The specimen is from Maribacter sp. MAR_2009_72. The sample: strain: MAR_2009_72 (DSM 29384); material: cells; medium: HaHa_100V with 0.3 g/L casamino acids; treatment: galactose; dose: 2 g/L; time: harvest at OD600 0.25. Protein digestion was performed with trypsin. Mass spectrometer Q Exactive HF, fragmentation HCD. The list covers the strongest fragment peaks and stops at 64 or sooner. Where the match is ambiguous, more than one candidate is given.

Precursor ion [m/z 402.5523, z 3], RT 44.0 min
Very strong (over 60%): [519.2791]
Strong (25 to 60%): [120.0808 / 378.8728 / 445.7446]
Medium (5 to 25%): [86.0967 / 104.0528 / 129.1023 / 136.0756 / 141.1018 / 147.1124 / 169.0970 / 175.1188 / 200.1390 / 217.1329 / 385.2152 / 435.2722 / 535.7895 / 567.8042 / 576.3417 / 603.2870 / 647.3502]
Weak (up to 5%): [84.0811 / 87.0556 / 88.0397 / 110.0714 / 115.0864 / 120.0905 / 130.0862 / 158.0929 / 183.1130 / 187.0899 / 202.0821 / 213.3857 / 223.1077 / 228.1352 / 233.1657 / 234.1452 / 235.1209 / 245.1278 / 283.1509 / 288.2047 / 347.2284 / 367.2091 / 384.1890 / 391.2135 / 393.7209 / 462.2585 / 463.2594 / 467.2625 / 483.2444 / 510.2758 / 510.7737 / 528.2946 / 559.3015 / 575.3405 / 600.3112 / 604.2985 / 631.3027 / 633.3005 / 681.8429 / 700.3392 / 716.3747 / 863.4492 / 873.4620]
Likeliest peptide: APFSRPDLFR
Assignment confidence: very high
Competing matches: -
Explained intensity: 66%
Bonds covered: 6 of 9
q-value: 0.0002
Precursor neutral mass: 1204.635 Da
Stretches of unproven order: S4-R5, P6-D7, L8-F9
Fragment ions: y1 = 175.1188, y3 = 435.2722, y5 = 647.3502, y7++ = 445.7446, y8++ = 519.2791, y9++ = 567.8042, y9+++ = 378.8728, b2 = 169.0970, b5 = 559.3015, y1-NH3 = 158.0929, y7-NH3 = 873.4620, y8-H2O++ = 510.2758, a2 = 141.1018, PF-CO internal = 217.1329, PF internal = 245.1278, PFSRPD internal = 700.3392, immonium L/I = 86.0967, immonium D = 88.0397, immonium F = 120.0808